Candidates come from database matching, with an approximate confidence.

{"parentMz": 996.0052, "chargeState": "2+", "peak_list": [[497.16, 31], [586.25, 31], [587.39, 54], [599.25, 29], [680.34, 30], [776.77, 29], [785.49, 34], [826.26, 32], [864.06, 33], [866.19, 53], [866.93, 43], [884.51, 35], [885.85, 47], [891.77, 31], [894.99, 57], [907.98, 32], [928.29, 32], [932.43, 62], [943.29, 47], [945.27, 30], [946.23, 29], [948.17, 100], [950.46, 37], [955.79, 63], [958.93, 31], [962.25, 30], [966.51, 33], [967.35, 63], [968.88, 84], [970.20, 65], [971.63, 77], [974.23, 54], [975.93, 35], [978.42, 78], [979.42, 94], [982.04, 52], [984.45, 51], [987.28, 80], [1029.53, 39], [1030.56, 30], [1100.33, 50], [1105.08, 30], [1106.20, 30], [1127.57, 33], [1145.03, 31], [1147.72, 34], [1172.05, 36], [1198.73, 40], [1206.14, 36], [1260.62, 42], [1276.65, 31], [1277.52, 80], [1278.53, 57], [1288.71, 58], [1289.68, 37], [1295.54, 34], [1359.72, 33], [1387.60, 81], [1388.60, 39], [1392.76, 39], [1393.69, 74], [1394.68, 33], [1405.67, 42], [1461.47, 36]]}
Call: QNLGWPHEPFVVPEDVK 0.90
PTMs: none
Molecular formula: C93H135N23O26
Theoretical neutral mass: 1989.9949 Da
Precursor mass error: +0.5 ppm
Share of listed intensity explained: 15%
Bond coverage: 6 of 16
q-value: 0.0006
From protein: transketolase (KP509_24G032100, A0A8T2RVS4)
Observed mass: 1989.996 Da
Fragment assignments: 987.28 = parent-18^2, 932.43 = y8, 587.39 = y5, 1392.76 = y12, 1029.53 = y9, 785.49 = y7, 1295.54 = y11, 945.27 = b8-17, 1030.56 = y9 13C, 599.25 = b5

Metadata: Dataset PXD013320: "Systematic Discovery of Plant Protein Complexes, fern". This one is from Ceratopteris richardii. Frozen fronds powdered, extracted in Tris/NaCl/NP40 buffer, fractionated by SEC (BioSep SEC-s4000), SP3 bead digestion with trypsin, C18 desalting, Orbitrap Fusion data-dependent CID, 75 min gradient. Sample details: run type: fraction series; material: frond extract; extract: native extract, size exclusion chromatography. The protease used was trypsin. The experiment used Orbitrap Fusion as its mass spectrometer. The fragment scans are low resolution (about ±0.5 m/z).